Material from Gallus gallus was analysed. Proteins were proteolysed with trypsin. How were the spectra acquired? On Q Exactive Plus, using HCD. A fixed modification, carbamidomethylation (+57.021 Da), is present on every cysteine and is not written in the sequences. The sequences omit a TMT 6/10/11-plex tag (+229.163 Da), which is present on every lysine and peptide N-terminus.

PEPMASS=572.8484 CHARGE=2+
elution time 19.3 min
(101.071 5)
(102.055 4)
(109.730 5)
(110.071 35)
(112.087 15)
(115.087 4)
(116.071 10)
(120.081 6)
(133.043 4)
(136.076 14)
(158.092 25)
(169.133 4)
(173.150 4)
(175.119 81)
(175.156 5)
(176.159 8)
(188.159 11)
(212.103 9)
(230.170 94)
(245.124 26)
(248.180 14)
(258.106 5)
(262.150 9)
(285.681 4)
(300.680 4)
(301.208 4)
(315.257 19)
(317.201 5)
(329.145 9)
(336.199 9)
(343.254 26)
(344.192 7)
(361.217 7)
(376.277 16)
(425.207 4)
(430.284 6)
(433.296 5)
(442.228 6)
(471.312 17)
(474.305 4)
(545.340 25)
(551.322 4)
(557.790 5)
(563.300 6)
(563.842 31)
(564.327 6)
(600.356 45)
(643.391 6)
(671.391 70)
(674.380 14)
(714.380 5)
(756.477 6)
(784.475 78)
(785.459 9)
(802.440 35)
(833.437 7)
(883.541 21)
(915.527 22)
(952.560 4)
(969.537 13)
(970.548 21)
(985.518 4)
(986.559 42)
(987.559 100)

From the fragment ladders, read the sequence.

Precursor record: m/z 572.8484 | charge 2+ | neutral mass 1143.682 Da.

y ions read from the C-terminal end; the starting point is water plus a proton (19.018):
y1 175.119: +156.101 = R
y2 262.150: +87.031 = S
y3 361.217: +99.067 = V
y4 474.305: +113.088 = L/I
y5 545.340: +71.035 = A
y6 674.380: +129.040 = E
y7 802.440: +128.060 = Q
Mass difference, last y ion to MH+: 342.25 = L/I with the terminal +229.16

b ladder, starting at 1.007 for a proton, read from the N-terminus:
b1 343.254: +342.247 = L/I with the terminal +229.16
b2 471.312: +128.058 = Q
b3 600.356: +129.044 = E
b4 671.391: +71.035 = A
b5 784.475: +113.084 = L/I
b6 883.541: +99.066 = V
Going from the last b ion to the whole peptide (MH+ minus water): 243.14 = tentatively R + S, order unknown

For the matched peptide, LQEALVSR, the calculated mass is 1143.681 Da. These steps cannot tell L from I.

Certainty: 99%
Identified fragments: 175.119 is y1, 262.150 is y2, 361.217 is y3, 474.305 is y4, 545.340 is y5, 674.380 is y6, 802.440 is y7, 343.254 is b1, 471.312 is b2, 600.356 is b3, 671.391 is b4, 784.475 is b5, 883.541 is b6, 158.092 is y1-NH3, 245.124 is y2-NH3, 344.192 is y3-NH3, 952.560 is b7-H2O, 315.257 is a1, 756.477 is a5, 563.842 is parent-H2O++, 258.106 is internal-QE, 329.145 is internal-QEA, 442.228 is internal-QEAL, 101.071 is immonium Q, 102.055 is immonium E, 112.087 is immonium R-NH3, 230.170 is cleaved tag